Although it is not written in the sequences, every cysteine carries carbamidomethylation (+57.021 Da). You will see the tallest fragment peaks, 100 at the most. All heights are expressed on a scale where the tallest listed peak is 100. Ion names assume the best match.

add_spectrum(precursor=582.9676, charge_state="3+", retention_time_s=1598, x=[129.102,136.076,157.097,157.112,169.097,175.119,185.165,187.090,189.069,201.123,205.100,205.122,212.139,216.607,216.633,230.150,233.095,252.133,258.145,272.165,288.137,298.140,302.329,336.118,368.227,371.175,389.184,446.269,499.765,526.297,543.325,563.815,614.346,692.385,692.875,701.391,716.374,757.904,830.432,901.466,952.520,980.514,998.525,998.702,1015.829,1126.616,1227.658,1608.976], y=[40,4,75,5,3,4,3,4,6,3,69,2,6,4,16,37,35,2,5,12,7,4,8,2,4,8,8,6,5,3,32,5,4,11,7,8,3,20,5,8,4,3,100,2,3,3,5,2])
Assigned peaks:
| m/z | ion |
|---|---|
| 175.119 | y1 |
| 446.269 | y4 |
| 543.325 | y5 |
| 272.165 | y5^2 |
| 701.391 | y7 |
| 830.432 | y8 |
| 901.466 | y9 |
| 998.525 | y10 |
| 499.765 | y10^2 |
| 1126.616 | y11 |
| 563.815 | y11^2 |
| 1227.658 | y12 |
| 614.346 | y12^2 |
| 692.385 | y14^2 |
| 757.904 | y15^2 |
| 233.095 | b2 |
| 526.297 | y5-NH3 |
| 980.514 | y10-H2O |
| 205.100 | a2 |
| 129.102 | GV-CO internal |
| 157.097 | GV internal |
| 169.097 | PA internal |
| 189.069 | MG internal |
| 201.123 | VT internal |
| 212.139 | TK-H2O internal |
| 230.150 | TK internal |
| 258.145 | GVT internal |
| 288.137 | MGV internal |
| 298.140 | PAE internal |
| 389.184 | MGVT internal |
Sequence: TMMGVTKPAESAPGTIR (0.99)
PTMs: none; Matched intensity: 87%; Bond coverage: 11 of 16; Protein match: nucleoside-diphosphate kinase (QR46_3712, A0A132NRF6); Neutral mass: 1745.881 Da

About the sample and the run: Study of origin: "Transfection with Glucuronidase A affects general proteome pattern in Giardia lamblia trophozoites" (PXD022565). Sample from Giardia duodenalis assemblage B. Sample details: strain: WBC6; material: trophozoites; genotype: wild type (untransfected); medium: modified TYI-S-33. For digestion, trypsin was used. Fragmentation was carried out by HCD, with Q Exactive HF as the instrument.